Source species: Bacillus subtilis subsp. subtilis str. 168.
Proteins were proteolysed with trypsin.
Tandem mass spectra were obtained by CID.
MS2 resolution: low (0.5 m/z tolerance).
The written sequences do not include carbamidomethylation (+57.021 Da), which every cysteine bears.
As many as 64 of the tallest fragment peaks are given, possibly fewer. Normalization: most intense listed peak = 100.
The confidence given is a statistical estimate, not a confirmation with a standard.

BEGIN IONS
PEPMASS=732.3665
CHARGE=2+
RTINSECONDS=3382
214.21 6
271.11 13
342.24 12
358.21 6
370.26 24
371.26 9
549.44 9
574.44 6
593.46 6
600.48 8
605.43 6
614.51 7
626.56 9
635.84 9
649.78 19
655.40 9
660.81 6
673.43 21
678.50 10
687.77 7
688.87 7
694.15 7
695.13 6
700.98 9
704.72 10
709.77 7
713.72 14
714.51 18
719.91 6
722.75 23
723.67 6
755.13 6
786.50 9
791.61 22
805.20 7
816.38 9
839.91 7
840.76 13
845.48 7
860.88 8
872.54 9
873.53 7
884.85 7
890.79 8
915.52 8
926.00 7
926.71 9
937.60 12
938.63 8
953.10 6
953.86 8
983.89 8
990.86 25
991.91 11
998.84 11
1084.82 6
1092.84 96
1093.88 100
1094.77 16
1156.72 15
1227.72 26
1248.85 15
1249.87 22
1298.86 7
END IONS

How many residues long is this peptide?
13 residues long.

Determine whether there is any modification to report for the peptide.
No.

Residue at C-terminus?
F = phenylalanine.

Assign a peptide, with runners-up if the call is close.
1) EDEEAVLEKIAAF (near certain)

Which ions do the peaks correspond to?
| m/z | ion |
|---|---|
| 549.44 | y(5)+ |
| 574.44 | b(5)+ |
| 614.51 | b(11)++ |
| 655.40 | b(6)-H2O+ |
| 673.43 | b(6)+ |
| 678.50 | y(6)+ |
| 786.50 | b(7)+ |
| 791.61 | y(7)+ |
| 890.79 | y(8)+ |
| 915.52 | b(8)+ |
| 1156.72 | b(10)+ |
| 1227.72 | b(11)+ |
| 1298.86 | b(12)+ |

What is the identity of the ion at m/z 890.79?
Identity of m/z 890.79: y(8)+ - the last 8 residues (VLEKIAAF), charge 1+.

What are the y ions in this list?
y5, y6, y7 and y8.

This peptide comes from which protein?
Swarming motility protein SwrD (swrD, C0H412), residues 42 to 54.